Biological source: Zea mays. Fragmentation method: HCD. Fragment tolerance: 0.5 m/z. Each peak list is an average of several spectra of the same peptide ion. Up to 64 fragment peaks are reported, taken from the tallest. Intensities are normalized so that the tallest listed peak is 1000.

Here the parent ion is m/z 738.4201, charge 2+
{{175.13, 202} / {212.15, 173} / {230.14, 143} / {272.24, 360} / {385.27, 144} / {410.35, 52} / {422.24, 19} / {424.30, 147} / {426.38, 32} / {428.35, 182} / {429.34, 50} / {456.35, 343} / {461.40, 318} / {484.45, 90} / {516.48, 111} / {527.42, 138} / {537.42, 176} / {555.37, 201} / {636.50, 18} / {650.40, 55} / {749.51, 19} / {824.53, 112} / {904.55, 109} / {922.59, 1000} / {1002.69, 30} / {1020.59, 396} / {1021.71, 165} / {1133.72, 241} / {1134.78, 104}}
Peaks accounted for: 175.13 = y1+ | 212.15 = b3-H2O+ | 230.14 = b3+ | 272.24 = y2+ | 428.35 = a5+ | 456.35 = b5+ | 461.40 = y9++ | 527.42 = a6+ | 537.42 = b6-H2O+ | 555.37 = b6+ | 749.51 = y7-H2O+ | 824.53 = y8+ | 904.55 = y9-NH3+ | 1002.69 = y10-H2O+ | 1020.59 = y10+ | 1021.71 = y10+ isotope | 1133.72 = y11+ | 1134.78 = y11+ isotope
ID: ATGLLVPGIASHSPR, 99%
Mods: none | Chemical formula: C65H110N20O19 | Calculated monoisotopic mass: 1474.8256 Da | Intensity explained: 67%